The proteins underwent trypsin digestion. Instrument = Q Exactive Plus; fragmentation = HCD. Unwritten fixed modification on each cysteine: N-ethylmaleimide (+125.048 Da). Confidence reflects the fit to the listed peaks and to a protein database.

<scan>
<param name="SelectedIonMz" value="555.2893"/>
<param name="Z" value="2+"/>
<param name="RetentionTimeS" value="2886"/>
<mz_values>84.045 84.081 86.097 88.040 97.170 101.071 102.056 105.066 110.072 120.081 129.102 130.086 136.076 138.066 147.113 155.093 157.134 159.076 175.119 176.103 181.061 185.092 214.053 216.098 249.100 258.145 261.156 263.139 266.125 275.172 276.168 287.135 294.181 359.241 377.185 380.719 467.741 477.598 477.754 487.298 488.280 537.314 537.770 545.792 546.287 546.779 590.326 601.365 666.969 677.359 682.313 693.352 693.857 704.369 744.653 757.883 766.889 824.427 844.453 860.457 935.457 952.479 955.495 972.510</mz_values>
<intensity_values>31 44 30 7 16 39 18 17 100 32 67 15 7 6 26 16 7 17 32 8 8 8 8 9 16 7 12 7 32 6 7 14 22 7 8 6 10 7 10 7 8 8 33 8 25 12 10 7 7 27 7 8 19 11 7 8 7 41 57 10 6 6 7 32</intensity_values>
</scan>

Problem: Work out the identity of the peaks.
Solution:
y1 +R: 175.119
y3 +AI: 359.241
y4 +Q[Deamidated]: 488.280
y5 +I: 601.365
y7 +NE: 844.453
y8 +Q: 972.510
b2 +HQ: 266.125
b8: 935.457
y8-H2O++: 477.754
b2-NH3: 249.100
parent-H2O++: 546.287
parent-NH3++: 546.779
imm(E-H2O): 84.045
imm(L/I): 86.097
imm(Q): 101.071
imm(E): 102.056
imm(H): 110.072

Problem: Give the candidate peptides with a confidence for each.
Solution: HQNEIQ[Deamidated]AIR, 0.90; or HQN[Deamidated]EIQAIR, 0.05

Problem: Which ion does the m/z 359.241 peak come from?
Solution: The peak at m/z 359.241 is the ion y3, which here means the last 3 residues (AIR), charge 1+.

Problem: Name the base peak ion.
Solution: The peak at m/z 110.072 comes from imm(H), that is, the immonium ion of histidine.

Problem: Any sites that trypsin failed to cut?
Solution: No, none.

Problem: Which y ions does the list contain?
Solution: y1, y3, y4, y5, y7 and y8.